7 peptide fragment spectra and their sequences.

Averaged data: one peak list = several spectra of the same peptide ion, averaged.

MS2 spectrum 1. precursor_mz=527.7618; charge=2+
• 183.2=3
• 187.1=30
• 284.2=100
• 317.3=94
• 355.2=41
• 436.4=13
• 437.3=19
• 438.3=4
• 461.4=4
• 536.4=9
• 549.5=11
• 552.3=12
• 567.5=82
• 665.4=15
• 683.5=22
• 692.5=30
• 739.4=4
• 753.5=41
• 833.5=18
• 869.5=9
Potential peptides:
- EGDADLHLGK (prob. 90%)
Residues whose order the peaks leave open: E1-G2, A4-D5, L6-H7, L8-K10
Peak identities:
187.1	b2
284.2	b3-H2O or y5++
317.3	y3
355.2	b4-H2O
436.4	y4-H2O
437.3	y4-NH3
438.3	y4-NH3 M+1
549.5	y5-H2O
567.5	y5
665.4	y6-NH3
753.5	y7
833.5	b8-H2O

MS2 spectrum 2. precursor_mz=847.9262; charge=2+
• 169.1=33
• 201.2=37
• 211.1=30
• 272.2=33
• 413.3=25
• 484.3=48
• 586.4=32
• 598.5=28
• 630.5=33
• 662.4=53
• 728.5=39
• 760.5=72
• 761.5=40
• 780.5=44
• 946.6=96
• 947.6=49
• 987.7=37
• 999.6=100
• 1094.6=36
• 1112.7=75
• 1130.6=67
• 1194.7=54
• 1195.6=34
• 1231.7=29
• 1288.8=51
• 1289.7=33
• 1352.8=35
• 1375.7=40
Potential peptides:
- ALASGTTM(ox)DAVLEMLR (prob. 90%)
Species: Zea mays; Residues whose order the peaks leave open: A1-S4, G5-T6, T7-M8, D9-A10, V11-R16
Peak identities:
760.5	y6
761.5	y6 M+1
946.6	y8
947.6	y8 M+1
1194.7	y10
1195.6	y10 M+1
1352.8	y12

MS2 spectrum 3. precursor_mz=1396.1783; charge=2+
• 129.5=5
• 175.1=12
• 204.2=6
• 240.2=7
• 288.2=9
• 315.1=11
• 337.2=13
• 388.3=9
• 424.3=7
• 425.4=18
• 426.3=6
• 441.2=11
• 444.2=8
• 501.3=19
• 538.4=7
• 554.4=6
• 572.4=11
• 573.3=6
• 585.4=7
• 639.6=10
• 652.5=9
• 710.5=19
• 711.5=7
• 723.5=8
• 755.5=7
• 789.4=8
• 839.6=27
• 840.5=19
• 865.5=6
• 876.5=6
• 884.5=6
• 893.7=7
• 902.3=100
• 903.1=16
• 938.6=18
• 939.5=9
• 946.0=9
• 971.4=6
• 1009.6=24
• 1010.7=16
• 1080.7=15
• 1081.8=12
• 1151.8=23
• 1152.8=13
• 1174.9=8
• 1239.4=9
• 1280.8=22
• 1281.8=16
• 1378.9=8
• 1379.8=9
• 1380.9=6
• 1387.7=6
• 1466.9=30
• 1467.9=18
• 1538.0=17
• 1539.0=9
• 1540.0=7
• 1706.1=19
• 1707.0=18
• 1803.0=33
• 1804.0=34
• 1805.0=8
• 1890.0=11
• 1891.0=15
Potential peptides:
- (ac)-ASGGEGAGSGESPPAASVEAAAVEATLHIR (prob. 99%)
Residues whose order the peaks leave open: A1-G4, G8-E11, P14-A15
Peak identities:
175.1	y1
240.2	b3-H2O
288.2	y2
315.1	b4
425.4	y3
444.2	b5
501.3	b6
538.4	y4
554.4	b7-H2O
572.4	b7
573.3	b7 M+1
639.6	y5
710.5	y6
711.5	y6 M+1
755.5	b10-H2O
839.6	y7
840.5	y7 M+1
884.5	b11-H2O
902.3	y18++ or b11
938.6	y8
939.5	y8 M+1
971.4	b12-H2O
1009.6	y9
1010.7	y9 M+1
1080.7	y10
1081.8	y10 M+1
1151.8	y11
1152.8	y11 M+1
1174.9	y25++
1239.4	y26++
1280.8	y12
1281.8	y12 M+1
1379.8	y13
1380.9	y13 M+1
1466.9	y14
1467.9	y14 M+1
1538.0	y15
1539.0	y15 M+1
1706.1	y17
1707.0	y17 M+1
1803.0	y18
1804.0	y18 M+1
1890.0	y19
1891.0	y19 M+1

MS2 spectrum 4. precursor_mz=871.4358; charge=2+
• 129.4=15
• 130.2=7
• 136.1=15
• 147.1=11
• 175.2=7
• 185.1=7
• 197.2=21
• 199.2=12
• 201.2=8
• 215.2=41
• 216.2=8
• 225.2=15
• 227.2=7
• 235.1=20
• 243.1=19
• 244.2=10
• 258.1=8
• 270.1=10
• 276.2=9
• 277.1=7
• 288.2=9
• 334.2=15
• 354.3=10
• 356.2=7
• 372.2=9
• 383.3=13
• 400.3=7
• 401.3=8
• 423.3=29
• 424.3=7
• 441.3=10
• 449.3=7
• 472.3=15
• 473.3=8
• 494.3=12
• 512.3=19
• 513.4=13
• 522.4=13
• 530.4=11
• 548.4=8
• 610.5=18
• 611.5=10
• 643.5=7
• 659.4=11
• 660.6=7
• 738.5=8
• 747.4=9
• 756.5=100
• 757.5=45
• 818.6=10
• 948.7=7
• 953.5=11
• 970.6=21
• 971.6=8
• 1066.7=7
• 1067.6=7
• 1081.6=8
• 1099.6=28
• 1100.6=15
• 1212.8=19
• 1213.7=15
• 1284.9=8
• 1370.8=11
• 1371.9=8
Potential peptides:
- EIESALEVDPHVFEK (prob. 99%)
Residues whose order the peaks leave open: E1-I2, S4-A5, V8-D9
Peak identities:
147.1	y1
215.2	a2
225.2	b2-H2O
243.1	b2
276.2	y2
354.3	b3-H2O
372.2	b3
423.3	y3
424.3	y3 M+1
441.3	b4-H2O
512.3	b5-H2O
522.4	y4
530.4	b5
643.5	b6
659.4	y5
738.5	y6-H2O
756.5	y6
757.5	y6 M+1
970.6	y8
971.6	y8 M+1
1066.7	b10-NH3
1081.6	y9-H2O
1099.6	y9
1100.6	y9 M+1
1212.8	y10
1213.7	y10 M+1
1370.8	y12
1371.9	y12 M+1

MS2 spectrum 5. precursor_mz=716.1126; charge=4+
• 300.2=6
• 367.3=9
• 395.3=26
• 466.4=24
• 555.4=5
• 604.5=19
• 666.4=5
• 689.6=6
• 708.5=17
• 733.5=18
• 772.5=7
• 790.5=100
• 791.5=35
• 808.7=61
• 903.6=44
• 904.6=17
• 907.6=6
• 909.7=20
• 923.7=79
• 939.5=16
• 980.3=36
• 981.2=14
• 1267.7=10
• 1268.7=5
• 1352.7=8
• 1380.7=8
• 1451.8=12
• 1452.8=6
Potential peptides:
- ASHVALEC(cam)ALQSHPNMVILGEEVAASK (prob. 90%)
Residues whose order the peaks leave open: A1-V4, L6-E7, C8-A9, L10-S12, H13-N15, M16-V17, E22-K27
Peak identities:
367.3	a4 or y7++
395.3	b4
466.4	b5
555.4	y16-H2O+++
604.5	y6
708.5	b7
733.5	y7
772.5	y8-H2O
790.5	y8
791.5	y8 M+1
808.7	b15++
903.6	y9
904.6	y9 M+1
923.7	b17++
939.5	b9
980.3	b18++
1267.7	b12
1268.7	b12 M+1

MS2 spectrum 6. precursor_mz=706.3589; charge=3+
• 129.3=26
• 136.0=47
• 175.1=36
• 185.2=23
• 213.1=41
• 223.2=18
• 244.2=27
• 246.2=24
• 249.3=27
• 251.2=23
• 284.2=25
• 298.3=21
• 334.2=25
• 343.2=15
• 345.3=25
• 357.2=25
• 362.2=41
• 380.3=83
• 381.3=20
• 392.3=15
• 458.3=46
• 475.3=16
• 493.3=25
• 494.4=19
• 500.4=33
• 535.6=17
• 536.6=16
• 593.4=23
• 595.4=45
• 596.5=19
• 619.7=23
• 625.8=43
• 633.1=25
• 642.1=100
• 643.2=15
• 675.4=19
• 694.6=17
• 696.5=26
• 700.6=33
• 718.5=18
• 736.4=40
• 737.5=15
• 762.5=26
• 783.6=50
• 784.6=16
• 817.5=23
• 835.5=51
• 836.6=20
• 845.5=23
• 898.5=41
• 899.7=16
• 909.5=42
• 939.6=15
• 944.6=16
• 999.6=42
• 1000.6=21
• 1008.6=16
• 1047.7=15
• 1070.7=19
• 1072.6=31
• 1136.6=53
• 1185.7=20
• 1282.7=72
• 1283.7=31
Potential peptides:
- ELHIQDVPDATDSTHLVAR (prob. 99%)
Residues whose order the peaks leave open: E1-L2, Q5-D6
Peak identities:
175.1	y1
246.2	y2
298.3	y5++
334.2	y9+++
345.3	y3
362.2	b3-H2O
380.3	b3
381.3	b3 M+1
392.3	y7++
458.3	y4
475.3	b4-H2O
493.3	b4
500.4	y9++
593.4	y11++ or a5
595.4	y5
596.5	y5 M+1
625.8	y17+++
633.1	y12-H2O++
642.1	y12++
696.5	y6
700.6	parent-H2O+++
718.5	b6-H2O
736.4	b6
737.5	b6 M+1
783.6	y7
784.6	y7 M+1
817.5	b7-H2O
835.5	b7
836.6	b7 M+1
898.5	y8
899.7	y8 M+1
999.6	y9
1000.6	y9 M+1
1047.7	b9
1070.7	y10
1185.7	y11
1282.7	y12
1283.7	y12 M+1

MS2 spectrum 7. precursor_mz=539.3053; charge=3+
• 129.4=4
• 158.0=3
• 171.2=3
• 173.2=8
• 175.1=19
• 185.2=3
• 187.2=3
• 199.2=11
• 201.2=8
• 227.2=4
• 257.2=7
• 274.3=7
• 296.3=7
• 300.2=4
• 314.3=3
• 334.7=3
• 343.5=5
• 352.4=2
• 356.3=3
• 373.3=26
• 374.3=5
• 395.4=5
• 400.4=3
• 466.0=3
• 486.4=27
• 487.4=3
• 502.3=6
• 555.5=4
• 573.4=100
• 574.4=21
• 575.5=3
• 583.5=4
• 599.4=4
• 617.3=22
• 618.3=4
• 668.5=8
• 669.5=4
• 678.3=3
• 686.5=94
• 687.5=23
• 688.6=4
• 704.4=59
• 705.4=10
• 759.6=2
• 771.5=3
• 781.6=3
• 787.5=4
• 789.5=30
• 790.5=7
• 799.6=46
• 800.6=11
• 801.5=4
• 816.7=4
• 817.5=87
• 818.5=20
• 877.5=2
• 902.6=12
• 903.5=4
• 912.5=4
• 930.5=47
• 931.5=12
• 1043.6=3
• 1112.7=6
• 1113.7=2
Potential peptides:
- ERTDDSILLSLVVR (prob. 99%)
Residues whose order the peaks leave open: E1-D4
Peak identities:
175.1	y1
187.2	y3++
257.2	y2-NH3
274.3	y2
356.3	y3-NH3
373.3	y3
374.3	y3 M+1
466.0	b8++
486.4	y4
487.4	y4 M+1
502.3	b4
555.5	y5-H2O
573.4	y5
574.4	y5 M+1
599.4	b5-H2O
617.3	b5
618.3	b5 M+1
668.5	y6-H2O
686.5	y6
687.5	y6 M+1
704.4	b6
705.4	b6 M+1
781.6	y7-H2O
799.6	y7
800.6	y7 M+1
817.5	b7
818.5	b7 M+1
902.6	a8
930.5	b8
931.5	b8 M+1
1043.6	b9
1112.7	b10-H2O
1113.7	b10-H2O M+1

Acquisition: Organism(s): Zea mays. Ion dissociation was performed by HCD. Fragment m/z values are accurate only to about 0.5.